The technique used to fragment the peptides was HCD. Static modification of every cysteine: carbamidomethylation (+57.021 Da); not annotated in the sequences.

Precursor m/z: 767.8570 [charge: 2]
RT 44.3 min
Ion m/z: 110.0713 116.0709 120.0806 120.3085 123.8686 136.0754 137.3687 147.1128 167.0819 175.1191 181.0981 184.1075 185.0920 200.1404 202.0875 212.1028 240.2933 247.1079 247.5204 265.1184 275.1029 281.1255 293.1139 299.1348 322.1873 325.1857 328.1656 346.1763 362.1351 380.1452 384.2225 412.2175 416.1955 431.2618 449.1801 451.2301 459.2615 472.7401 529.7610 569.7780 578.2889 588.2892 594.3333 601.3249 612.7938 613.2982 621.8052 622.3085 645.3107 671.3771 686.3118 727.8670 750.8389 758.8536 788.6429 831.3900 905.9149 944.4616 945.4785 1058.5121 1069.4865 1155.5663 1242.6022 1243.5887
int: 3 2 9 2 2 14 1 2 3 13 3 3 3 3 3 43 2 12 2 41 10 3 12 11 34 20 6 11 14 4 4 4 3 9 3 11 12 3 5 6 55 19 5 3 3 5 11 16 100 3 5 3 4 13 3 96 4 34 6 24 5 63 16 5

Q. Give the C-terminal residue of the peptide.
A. Arginine (R)

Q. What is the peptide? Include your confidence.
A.
1) EYSPNLWGHEFR: near certain

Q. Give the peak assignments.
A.
y5	645.3107
y6	831.3900
y9	1155.5663
y9²⁺	578.2889
int PN	212.1028
a2	265.1184
y2	322.1873
y8	1058.5121
int PNL	325.1857
y4	588.2892
y10	1242.6022
y10²⁺+i	622.3085
b3-H2O	362.1351
imm Y	136.0754
precursor-H2O²⁺	758.8536
y1	175.1191
b2	293.1139
int SPN	299.1348
y3	451.2301
y10²⁺	621.8052
b2-H2O	275.1029
imm F	120.0806
y9-NH3²⁺	569.7780
b6-H2O	686.3118
y8²⁺	529.7610
int SPNL	412.2175
b3	380.1452
y7²⁺	472.7401
y6²⁺	416.1955
int SP	185.0920
y10-H2O²⁺	612.7938
int SPN-H2O	281.1255
imm H	110.0713
int PN-CO	184.1075
int SP-H2O	167.0819

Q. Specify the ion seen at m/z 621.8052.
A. That peak, m/z 621.8052, is y10²⁺: the last 10 residues (SPNLWGHEFR), charge 2+.

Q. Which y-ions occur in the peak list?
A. y1, y2, y3, y4, y5, y6, y7, y8, y9 and y10.

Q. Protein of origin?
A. Ephrin-B3 (EFNB3, Q15768), residues 119 to 130.